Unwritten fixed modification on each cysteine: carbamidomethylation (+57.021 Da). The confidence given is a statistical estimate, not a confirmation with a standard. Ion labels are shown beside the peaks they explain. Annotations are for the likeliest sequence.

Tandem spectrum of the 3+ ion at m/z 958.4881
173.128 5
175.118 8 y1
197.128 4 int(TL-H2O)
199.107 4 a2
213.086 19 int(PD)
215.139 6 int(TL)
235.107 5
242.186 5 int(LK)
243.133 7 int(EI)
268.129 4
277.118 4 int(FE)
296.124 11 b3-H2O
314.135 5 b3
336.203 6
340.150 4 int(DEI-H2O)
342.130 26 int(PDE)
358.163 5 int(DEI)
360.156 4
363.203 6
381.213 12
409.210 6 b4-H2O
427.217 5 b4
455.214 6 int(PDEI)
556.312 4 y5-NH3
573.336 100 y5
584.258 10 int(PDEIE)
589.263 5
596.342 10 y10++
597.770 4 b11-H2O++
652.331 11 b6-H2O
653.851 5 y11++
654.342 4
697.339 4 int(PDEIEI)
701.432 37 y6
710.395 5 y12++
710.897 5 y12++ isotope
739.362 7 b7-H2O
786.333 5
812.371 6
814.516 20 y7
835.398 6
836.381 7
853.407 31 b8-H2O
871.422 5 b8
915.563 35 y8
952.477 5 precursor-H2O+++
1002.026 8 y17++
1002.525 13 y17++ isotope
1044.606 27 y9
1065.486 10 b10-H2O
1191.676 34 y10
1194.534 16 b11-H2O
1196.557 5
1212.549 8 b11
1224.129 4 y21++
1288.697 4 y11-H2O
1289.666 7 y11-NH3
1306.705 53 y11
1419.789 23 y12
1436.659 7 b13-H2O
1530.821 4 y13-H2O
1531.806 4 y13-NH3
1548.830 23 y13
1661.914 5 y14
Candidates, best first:
1) EPSLKN[+0.9840]SNPDEIEIDFETLKPSTLR - favoured
2) EPSLKNSN[+0.9840]PDEIEIDFETLKPSTLR - outside chance
The doubt is over which residue is modified.
Protein: Bromodomain-containing protein 4 (BRD4, O60885)
Protein positions: 641-665
Measured neutral mass: 2872.442 Da

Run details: This sample is of Homo sapiens origin. Sample details: strain: HEK293T; material: Myc-BRD4 immunoprecipitate gel band; genotype: overexpression of Myc-BRD4. Enzymatic digestion was performed using trypsin. The measurements used Orbitrap Fusion Lumos as the mass spectrometer and HCD for fragmentation.